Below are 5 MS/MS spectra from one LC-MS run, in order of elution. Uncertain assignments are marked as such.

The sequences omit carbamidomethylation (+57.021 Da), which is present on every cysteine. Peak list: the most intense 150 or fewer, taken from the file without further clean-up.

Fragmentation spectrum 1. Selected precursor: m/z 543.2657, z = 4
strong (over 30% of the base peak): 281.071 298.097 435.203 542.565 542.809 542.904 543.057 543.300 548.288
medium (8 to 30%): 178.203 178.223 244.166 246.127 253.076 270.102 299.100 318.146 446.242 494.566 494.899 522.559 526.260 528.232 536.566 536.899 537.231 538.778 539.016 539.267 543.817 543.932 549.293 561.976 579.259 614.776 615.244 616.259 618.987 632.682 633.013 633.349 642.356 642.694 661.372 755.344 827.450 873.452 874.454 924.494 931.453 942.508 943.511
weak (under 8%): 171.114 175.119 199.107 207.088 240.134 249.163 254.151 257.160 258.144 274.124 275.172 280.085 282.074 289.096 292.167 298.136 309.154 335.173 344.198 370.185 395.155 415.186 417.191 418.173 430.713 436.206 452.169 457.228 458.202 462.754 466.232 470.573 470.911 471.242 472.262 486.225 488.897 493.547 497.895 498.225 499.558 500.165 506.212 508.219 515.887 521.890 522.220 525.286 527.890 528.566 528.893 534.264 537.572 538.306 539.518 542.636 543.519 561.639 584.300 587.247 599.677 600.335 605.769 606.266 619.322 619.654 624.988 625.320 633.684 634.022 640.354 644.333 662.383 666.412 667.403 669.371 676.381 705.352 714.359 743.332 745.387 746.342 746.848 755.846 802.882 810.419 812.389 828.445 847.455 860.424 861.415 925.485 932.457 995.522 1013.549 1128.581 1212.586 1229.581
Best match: CHPGYKPTTDAPT[Dehydrated]TLICQK - 0.45; else CHPGYKPTTDAPTT[Dehydrated]LICQK - 0.45
Same sequence; the site is what is uncertain.
Annotated peaks for the first candidate:
298.097: b2
548.288: y4
435.203: y3
661.372: y5
942.508: y8
446.242: internal-PGYK
614.776: b11^2+
827.450: y7-H2O
246.127: internal-IC-CO
299.100: b2 iso1
270.102: a2
539.016: precursor-NH3^4+
943.511: y8 iso1
549.293: y4 iso1
579.259: b10^2+
318.146: internal-PGY
539.267: precursor-NH3^4+ iso1
755.344: b14^2+
924.494: y8-H2O
415.186: internal-PTTD
625.320: y17^3+ iso1
743.332: b6
746.848: b14-H2O^2+ iso1
257.160: y2-H2O
755.846: b14^2+ iso1
539.518: precursor-NH3^4+ iso2
418.173: y3-NH3
274.124: internal-IC
436.206: y3 iso1
275.172: y2
452.169: b4
925.485: y8-NH3
605.769: b11-H2O^2+
289.096: internal-CQ
714.359: y13^2+
746.342: b14-H2O^2+
802.882: b15-H2O^2+
258.144: y2-NH3
199.107: internal-PT
171.114: internal-PT-CO
624.988: y17^3+
1013.549: y9
606.266: b11-H2O^2+ iso1
462.754: y8-H2O^2+
417.191: y3-H2O
1128.581: y10
292.167: internal-YK
280.085: b2-H2O
745.387: y6-NH3
1212.586: y11-NH3
395.155: b3

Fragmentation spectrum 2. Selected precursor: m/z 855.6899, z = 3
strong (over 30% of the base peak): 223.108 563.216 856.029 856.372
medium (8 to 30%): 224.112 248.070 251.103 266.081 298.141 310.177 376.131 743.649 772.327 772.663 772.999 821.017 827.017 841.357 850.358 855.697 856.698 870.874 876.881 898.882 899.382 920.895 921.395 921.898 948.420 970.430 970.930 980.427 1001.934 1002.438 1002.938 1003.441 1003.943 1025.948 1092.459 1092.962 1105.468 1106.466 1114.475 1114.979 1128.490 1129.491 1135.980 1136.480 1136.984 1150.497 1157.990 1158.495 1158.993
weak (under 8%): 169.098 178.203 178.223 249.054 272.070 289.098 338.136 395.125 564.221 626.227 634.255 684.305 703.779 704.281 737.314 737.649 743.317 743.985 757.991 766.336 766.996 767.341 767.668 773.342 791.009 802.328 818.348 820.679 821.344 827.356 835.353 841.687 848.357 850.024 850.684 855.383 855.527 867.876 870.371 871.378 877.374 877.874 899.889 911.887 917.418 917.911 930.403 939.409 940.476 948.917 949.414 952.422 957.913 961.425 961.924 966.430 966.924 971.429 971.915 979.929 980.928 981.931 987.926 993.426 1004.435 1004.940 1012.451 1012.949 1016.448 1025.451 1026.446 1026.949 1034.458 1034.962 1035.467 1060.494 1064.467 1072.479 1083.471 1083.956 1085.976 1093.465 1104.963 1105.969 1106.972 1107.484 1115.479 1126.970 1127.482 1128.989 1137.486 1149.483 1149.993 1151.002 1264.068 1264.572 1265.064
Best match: SYSCQVTHEGSTVEKTVAPAECS with a calcium ion in place of two protons (+37.947 Da); the site is not settled - 0.90
Annotated peaks:
223.108: a2
856.029: precursor^3+ iso1
563.216: y5
251.103: b2
266.081: y2
855.697: precursor^3+
921.395: y17^2+ iso1
1158.495: y21^2+ iso1
920.895: y17^2+
970.930: y18^2+ iso1
1001.934: b18^2+
1002.438: b18^2+ iso1
772.663: y21^3+ iso1
1158.993: y21^2+ iso2
1157.990: y21^2+
1092.459: b9
248.070: y2-H2O
970.430: y18^2+
1114.475: y20^2+
772.999: y21^3+ iso2
772.327: y21^3+
1114.979: y20^2+ iso1
224.112: a2 iso1
1025.948: y19-NH3^2+
921.898: y17^2+ iso2
850.358: precursor-NH3^3+ iso1
1105.468: y20-H2O^2+
1003.441: b18^2+ iso3
376.131: internal-SCQ
1106.466: y20-H2O^2+ iso2
298.141: internal-PAE
1150.497: b21^2+
1002.938: b18^2+ iso2
743.649: y20^3+ iso1
1034.962: y19^2+ iso1
1105.969: y20-H2O^2+ iso1
1151.002: b21^2+ iso1
737.314: y14^2+
634.255: y6
971.429: y18^2+ iso2
1115.479: y20^2+ iso2
338.136: b3
1034.458: y19^2+
743.985: y20^3+ iso2
850.024: precursor-NH3^3+
1026.446: y19-NH3^2+ iso1
1093.465: b9 iso1
564.221: y5 iso1
1025.451: y19-H2O^2+
1035.467: y19^2+ iso2
1085.976: b20^2+
626.227: b5
957.913: b17-NH3^2+
289.098: internal-CQ
961.924: y18-H2O^2+ iso1
1149.483: b10
743.317: y20^3+
961.425: y18-H2O^2+
993.426: b18-NH3^2+
169.098: internal-AP
1106.972: y20-H2O^2+ iso3
395.125: y3
911.887: y17-H2O^2+
870.371: y16^2+
1026.949: y19-NH3^2+ iso2

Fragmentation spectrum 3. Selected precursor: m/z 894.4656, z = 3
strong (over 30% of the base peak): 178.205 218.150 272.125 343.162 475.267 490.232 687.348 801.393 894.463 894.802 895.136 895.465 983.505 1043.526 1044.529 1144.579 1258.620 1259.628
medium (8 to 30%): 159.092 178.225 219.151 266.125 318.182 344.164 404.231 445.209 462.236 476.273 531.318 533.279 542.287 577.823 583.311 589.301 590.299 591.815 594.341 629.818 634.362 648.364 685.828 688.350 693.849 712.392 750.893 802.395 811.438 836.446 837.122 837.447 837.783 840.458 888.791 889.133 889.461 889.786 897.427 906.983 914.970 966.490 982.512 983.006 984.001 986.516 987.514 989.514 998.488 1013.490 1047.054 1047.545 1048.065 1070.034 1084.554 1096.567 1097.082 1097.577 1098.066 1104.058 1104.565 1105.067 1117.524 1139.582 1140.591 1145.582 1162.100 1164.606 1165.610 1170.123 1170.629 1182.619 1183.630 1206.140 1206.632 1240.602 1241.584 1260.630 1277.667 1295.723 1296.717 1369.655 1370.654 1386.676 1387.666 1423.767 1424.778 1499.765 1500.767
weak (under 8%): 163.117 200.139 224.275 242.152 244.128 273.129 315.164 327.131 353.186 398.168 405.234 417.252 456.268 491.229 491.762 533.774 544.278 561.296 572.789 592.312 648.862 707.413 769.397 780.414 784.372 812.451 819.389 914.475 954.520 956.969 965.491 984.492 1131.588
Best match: GDVAFVKHQTVLQNTGGKNPDAWAK - 0.75
Annotated peaks:
895.136: precursor^3+ iso2
894.463: precursor^3+
894.802: precursor^3+ iso1
895.465: precursor^3+ iso3
687.348: y6
1043.526: y10
272.125: b3
343.162: b4
1258.620: y12
218.150: y2
475.267: y4
983.505: y18^2+ iso1
1259.628: y12 iso1
1144.579: y11
1044.529: y10 iso1
490.232: b5
801.393: y7
1182.619: b11
983.006: y18^2+
889.133: precursor-NH3^3+ iso1
404.231: y3
889.461: precursor-NH3^3+ iso2
836.446: b8-H2O
688.350: y6 iso1
1295.723: b12
1386.676: y13
1047.054: y19^2+
159.092: imm(W)
1499.765: y14
1296.717: b12 iso1
984.001: y18^2+ iso2
1104.565: b21^2+ iso1
1145.582: y11 iso1
462.236: a5
1096.567: y20^2+
589.301: b6
1139.582: b22^2+
888.791: precursor-NH3^3+
712.392: b13^2+
1183.630: b11 iso1
1170.629: y21^2+ iso1
1260.630: y12 iso2
1423.767: b13
982.512: b9
1241.584: y12-NH3
837.122: y23^3+
1500.767: y14 iso1
1369.655: y13-NH3
989.514: b19-NH3^2+
987.514: y9 iso1
533.279: b10-H2O^2+
318.182: internal-VAF
1170.123: y21^2+
266.125: internal-HQ
542.287: b10^2+
1424.778: b13 iso1
1240.602: y12-H2O
802.395: y7 iso1
476.273: y4 iso1
986.516: y9
629.818: y12^2+
1370.654: y13-NH3 iso1
1105.067: b21^2+ iso2
914.970: y17^2+ iso1
648.364: b12^2+
1104.058: b21^2+
591.815: b11^2+
219.151: y2 iso1
1164.606: b11-H2O
344.164: b4 iso1
583.311: b11-NH3^2+
693.849: y13^2+
1165.610: b11-H2O iso1
572.789: y11^2+
965.491: b9-NH3
592.312: b11^2+ iso1
405.234: y3 iso1
273.129: b3 iso1
417.252: internal-VAFV
242.152: internal-LQ
954.520: a9
648.862: b12^2+ iso1
914.475: y17^2+
200.139: y2-H2O
398.168: internal-NPDA
491.762: b9^2+
784.372: y7-NH3
533.774: b10-NH3^2+
244.128: a3
327.131: internal-NPD

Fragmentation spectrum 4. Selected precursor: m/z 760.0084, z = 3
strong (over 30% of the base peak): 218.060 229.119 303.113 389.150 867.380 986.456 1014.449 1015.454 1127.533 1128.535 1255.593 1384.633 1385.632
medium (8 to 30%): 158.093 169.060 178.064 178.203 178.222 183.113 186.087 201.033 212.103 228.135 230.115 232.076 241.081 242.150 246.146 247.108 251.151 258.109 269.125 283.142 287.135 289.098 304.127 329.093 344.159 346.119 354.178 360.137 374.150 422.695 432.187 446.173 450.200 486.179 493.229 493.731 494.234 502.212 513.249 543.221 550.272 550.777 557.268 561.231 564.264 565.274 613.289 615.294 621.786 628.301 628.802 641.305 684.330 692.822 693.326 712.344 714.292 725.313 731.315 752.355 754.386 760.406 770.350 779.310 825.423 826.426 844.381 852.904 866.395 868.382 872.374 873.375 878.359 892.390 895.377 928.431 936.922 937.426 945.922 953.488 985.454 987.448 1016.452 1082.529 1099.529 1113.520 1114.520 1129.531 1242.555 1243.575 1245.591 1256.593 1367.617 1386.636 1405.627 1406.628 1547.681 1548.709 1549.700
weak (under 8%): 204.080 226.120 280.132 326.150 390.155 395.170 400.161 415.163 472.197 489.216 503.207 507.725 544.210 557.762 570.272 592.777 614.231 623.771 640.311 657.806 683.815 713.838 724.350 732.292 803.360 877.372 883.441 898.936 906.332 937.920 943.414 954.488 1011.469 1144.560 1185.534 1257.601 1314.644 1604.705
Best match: AACAQLHDFLQEYGT[Dehydrated]QGCQV - 0.85
Annotated peaks:
1127.533: b10
1014.449: b9
1128.535: b10 iso1
1384.633: b12
1255.593: b11
1015.454: b9 iso1
867.380: b8
389.150: y3-NH3
303.113: b3
986.456: a9
218.060: internal-GC
1385.632: b12 iso1
229.119: y2-NH3
1256.593: b11 iso1
692.822: b12^2+
628.301: b11^2+
212.103: internal-T[Dehydrated]Q
228.135: y2-H2O
269.125: internal-GT[Dehydrated]Q
289.098: internal-CQ
752.355: b7
868.382: b8 iso1
360.137: internal-CAQ
258.109: internal-QE
446.173: y4-NH3
693.326: b12^2+ iso1
1129.531: b10 iso2
246.146: y2
615.294: b6
230.115: internal-QE-CO
1016.452: b9 iso2
232.076: internal-AC
628.802: b11^2+ iso1
1386.636: b12 iso2
844.381: b15^2+
432.187: internal-YGT[Dehydrated]Q
346.119: internal-QGC
502.212: b5
304.127: internal-YGT[Dehydrated]
494.234: internal-QLHD
186.087: internal-QG
242.150: internal-QL
714.292: y7-NH3
374.150: b4
513.249: internal-LHDF
731.315: y7
937.426: b17^2+ iso1
158.093: internal-QG-CO
936.922: b17^2+
251.151: internal-LH
1367.617: b12-NH3
1257.601: b11 iso2
204.080: internal-AC-CO
400.161: internal-HDF
683.815: b12-H2O^2+
507.725: b9^2+
937.920: b17^2+ iso2
390.155: y3-NH3 iso1

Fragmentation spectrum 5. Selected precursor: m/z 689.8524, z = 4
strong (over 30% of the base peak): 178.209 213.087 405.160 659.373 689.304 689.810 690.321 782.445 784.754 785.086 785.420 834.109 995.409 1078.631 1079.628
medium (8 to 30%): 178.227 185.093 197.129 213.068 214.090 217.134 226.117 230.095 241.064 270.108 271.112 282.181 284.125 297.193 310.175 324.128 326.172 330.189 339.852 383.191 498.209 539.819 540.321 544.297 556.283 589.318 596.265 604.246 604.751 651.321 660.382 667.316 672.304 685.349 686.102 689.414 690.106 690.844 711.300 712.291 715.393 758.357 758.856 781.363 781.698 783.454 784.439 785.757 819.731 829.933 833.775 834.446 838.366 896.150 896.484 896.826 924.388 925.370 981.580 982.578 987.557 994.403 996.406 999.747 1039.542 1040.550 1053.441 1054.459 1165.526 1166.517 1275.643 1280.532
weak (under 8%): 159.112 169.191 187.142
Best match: CPFPLRPDN[Deamidated]GFVNYPAKPVLYYK - 0.75; else CPFPLRPDNGFVN[Deamidated]YPAKPVLYYK - 0.15
Same sequence; the site is what is uncertain.
Annotated peaks for the first candidate:
785.086: y20^3+ iso1
1078.631: y9
785.420: y20^3+ iso2
782.445: y6
784.754: y20^3+
1079.628: y9 iso1
405.160: b3
834.109: y21^3+ iso1
833.775: y21^3+
310.175: y2
539.819: y9^2+
834.446: y21^3+ iso2
783.454: y6 iso1
297.193: internal-PAK
758.357: b13^2+
982.578: y8 iso1
785.757: y20^3+ iso3
540.321: y9^2+ iso1
758.856: b13^2+ iso1
981.580: y8
685.349: precursor-H2O^4+
230.095: a2

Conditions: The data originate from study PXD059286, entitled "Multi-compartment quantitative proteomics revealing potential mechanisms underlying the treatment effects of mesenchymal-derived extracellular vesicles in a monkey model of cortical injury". Sample organism: Macaca mulatta. Conditions of this sample: material: depleted plasma; health: cortical injury of primary motor cortex; time: 14 days after injury (before second infusion). The peptides come from proteins digested with trypsin. Which instrument and fragmentation? Orbitrap Fusion Lumos and HCD.